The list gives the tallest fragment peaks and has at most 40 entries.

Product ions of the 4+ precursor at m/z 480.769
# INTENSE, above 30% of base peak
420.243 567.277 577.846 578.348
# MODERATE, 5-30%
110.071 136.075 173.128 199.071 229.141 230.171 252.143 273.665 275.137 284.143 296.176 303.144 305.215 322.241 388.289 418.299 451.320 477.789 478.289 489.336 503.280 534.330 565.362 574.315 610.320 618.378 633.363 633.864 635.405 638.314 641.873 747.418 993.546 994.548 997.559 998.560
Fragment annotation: 451.320 (y(1) +K[TMTpro]), 635.405 (y(3) +PS), 477.789 (y(5)++ +YR), 534.330 (y(6)++ +I), 577.846 (y(7)++ +S), 641.873 (y(8)++ +Q), 420.243 (b(1) +[TMTpro]-D), 567.277 (b(2) +M[Oxidation]), 638.314 (b(3) +A), 618.378 (y(3)-NH3), 633.363 (y(8)-NH3++), 503.280 (b(2)-CH4SO), 574.315 (b(3)-CH4SO), 610.320 (a(3)), 136.075 (immonium Y), 305.215 (cleaved tag), 478.289 (y(5)++ 13C), 578.348 (y(7)++ 13C), 633.864 (y(8)-NH3++ 13C)
Call: [TMTpro]-DM[Oxidation]AQSIYRPSK[TMTpro]
Probability: 99%
Next best: none found
PTMs: a TMTpro tag on the N-terminus, oxidation on M2 and a TMTpro tag on K11
Chemical formula: C71[13C]14H140N18[15N]4O25S
Monoisotopic mass: 1919.0432 Da
Matched intensity: 65%
Bonds covered: 8 of 10
From protein: SNW domain-containing protein 1 (SNW1, Q13573)

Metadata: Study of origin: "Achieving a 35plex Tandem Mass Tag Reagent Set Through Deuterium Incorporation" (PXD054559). Organism(s): Homo sapiens. Proteins were proteolysed with trypsin. Note that fragmentation was by HCD.